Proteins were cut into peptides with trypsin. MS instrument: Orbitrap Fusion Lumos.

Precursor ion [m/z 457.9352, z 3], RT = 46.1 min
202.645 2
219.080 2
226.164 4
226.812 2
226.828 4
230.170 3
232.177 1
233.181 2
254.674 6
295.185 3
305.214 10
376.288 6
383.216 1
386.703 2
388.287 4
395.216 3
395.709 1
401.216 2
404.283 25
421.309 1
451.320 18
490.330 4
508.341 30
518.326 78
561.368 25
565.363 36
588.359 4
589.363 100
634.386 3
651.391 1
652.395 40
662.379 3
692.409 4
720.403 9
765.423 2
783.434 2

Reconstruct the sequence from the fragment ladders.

Precursor at m/z 457.9352 and 3+, hence neutral mass 1370.784 Da.

y ions read from the C-terminal end; the starting point is water plus a proton (19.018):
y1 451.320: +432.302 = K(+304.21)
y2 508.341: +57.021 = G
y3 565.363: +57.022 = G
y4 652.395: +87.032 = S
y5 783.434: +131.039 = M
Delta (MH+ - last y): 588.36 = maybe Q + R, after taking off the terminal +304.21; order not shown

b ladder (N-terminus first), start = proton (1.007):
b1 404.283: +403.276 = V with the terminal +304.21
b2 518.326: +114.043 = N
b3 589.363: +71.037 = A
b4 720.403: +131.040 = M

We match the spectrum to [TMTpro]-VNAMSGGK[TMTpro], calculated mass 1370.784 Da.

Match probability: 0.99
Peak annotations: 451.320 [y1]; 226.164 [y1(2+)]; 508.341 [y2]; 254.674 [y2(2+)]; 565.363 [y3]; 652.395 [y4]; 783.434 [y5]; 404.283 [b1]; 518.326 [b2]; 589.363 [b3]; 720.403 [b4]; 634.386 [y4-18]; 765.423 [y5-18]; 383.216 [y5-18(2+)]; 376.288 [a1]; 490.330 [a2]; 561.368 [a3]; 692.409 [a4]; 219.080 [int(MS)]; 305.214 [whole tag]